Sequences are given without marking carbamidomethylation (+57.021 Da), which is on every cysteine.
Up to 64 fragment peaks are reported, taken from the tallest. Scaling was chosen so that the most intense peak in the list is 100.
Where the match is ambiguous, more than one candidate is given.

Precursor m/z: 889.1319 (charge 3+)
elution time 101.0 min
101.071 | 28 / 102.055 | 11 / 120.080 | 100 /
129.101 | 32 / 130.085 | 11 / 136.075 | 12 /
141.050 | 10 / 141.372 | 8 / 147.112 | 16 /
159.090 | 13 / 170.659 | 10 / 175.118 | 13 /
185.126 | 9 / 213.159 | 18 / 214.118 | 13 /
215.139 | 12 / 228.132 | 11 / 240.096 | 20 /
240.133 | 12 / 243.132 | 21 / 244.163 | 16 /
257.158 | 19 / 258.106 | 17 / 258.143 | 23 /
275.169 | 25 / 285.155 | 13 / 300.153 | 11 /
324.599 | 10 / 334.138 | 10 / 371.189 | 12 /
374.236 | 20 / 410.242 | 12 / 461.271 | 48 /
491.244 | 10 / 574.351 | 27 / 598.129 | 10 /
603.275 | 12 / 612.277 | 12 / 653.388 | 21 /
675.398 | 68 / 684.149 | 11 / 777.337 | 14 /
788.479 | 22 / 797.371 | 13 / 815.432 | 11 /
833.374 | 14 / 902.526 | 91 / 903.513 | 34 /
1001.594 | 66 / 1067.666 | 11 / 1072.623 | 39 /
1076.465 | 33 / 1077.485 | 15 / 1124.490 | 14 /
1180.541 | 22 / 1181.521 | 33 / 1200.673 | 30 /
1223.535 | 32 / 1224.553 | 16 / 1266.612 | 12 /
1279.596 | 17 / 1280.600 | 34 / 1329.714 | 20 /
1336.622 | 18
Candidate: EKDFEQIADFLEQAVNITLSVQK
Certainty: high, 99%
Modified residues: none
Molecular formula: C119H189N29O40
Mass error: +3.5 ppm
Source protein: Serine hydroxymethyltransferase (AXG93_313s1130, A0A176VGA1)
Measured neutral mass: 2664.374 Da
Fragment annotation: 120.08: immonium F; 902.53: y8; 675.40: y6; 1001.59: y9; 461.27: y4; 1072.62: y10; 1076.47: b9; 1223.54: b10; 129.10: y1-H2O; 1200.67: y11; 101.07: immonium Q; 574.35: y5; 275.17: y2; 258.14: b2; 788.48: y7; 243.13: int(LE); 1329.71: y12; 374.24: y3; 240.10: int(EQ-H2O); 257.16: y2-H2O; 1336.62: b11; 258.11: int(EQ); 147.11: y1; 777.34: b6; 214.12: int(VN); 285.16: int(AVN); 797.37: b13++; 371.19: int(EQI); 240.13: b2-H2O; 612.28: b10++; 603.28: b10-H2O++; 215.14: int(IT); 300.15: int(IAD); 102.06: a1; 130.09: y1-NH3; 228.13: int(NI); 334.14: int(ADF); 185.13: int(IA)

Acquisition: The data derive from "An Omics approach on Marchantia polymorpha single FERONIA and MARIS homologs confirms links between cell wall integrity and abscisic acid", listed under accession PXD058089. Sample: Marchantia polymorpha. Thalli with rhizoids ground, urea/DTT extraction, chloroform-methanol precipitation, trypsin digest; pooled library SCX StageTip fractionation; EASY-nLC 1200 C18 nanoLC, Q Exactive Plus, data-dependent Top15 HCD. Sample conditions: run type: fraction series; material: thallus with rhizoids; pooled conditions: Tak-1, Tak-2, Mpfer-1, Mpmri-1; extract: strong cation exchange fractionation; fraction: SCX fraction 8. For digestion, trypsin was used. Mass spectrometer Q Exactive Plus, fragmentation HCD.